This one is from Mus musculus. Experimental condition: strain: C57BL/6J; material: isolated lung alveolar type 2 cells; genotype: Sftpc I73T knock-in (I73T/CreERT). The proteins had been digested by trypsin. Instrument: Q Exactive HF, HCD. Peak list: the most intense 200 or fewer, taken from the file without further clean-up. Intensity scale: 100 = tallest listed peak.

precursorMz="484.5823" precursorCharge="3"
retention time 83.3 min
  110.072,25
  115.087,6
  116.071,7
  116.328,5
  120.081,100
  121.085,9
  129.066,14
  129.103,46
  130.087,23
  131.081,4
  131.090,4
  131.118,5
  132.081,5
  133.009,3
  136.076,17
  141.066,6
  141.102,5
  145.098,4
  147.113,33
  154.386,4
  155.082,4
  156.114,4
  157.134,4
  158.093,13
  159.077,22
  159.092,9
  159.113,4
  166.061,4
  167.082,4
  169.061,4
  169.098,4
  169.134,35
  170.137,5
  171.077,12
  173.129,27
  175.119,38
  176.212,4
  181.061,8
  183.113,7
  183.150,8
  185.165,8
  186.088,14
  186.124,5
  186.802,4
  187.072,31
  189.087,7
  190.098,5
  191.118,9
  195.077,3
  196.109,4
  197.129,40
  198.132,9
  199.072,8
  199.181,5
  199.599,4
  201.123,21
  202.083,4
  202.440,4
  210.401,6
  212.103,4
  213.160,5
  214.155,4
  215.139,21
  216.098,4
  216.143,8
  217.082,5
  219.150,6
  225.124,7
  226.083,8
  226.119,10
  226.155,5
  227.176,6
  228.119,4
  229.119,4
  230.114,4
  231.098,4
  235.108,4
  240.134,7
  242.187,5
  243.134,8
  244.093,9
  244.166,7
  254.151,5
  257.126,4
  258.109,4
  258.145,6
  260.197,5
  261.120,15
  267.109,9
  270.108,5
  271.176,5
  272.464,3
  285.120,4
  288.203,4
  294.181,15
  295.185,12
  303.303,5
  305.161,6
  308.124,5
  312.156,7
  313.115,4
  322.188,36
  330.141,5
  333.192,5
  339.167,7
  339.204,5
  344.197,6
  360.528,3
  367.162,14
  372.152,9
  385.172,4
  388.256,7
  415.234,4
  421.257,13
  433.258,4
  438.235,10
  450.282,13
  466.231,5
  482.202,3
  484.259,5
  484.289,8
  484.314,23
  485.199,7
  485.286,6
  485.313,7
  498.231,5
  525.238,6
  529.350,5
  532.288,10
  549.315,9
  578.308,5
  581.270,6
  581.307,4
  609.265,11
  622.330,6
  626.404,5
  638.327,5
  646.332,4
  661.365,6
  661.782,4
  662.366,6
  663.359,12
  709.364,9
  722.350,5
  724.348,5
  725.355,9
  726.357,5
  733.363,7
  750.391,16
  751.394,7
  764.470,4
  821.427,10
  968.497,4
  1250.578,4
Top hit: ESAPVFASNQVFR, confident, 99%
Calculated mass: 1450.7205 Da; Precursor error: +3.2 ppm; Bonds covered: 10 of 12; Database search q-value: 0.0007; Order not shown by the fragments: E1-S2, A3-P4
Assigned peaks: F immonium 120.081 | F immonium isotope 121.085 | y1-NH3 158.093 | y1 175.119 | a2 189.087 | b2-H2O 199.072 | b2 217.082 | b3-H2O 270.108 | y2-NH3 305.161 | y2 322.188 | internal-SNQ 330.141 | internal-PVF 344.197 | b4-H2O 367.162 | b4 385.172 | internal-APVF 415.234 | y3 421.257 | b5-H2O 466.231 | y4-NH3 532.288 | y4 549.315 | y5-NH3 646.332 | y5 663.359 | y6-NH3 733.363 | y6 750.391 | y6 isotope 751.394 | y7 821.427 | y8 968.497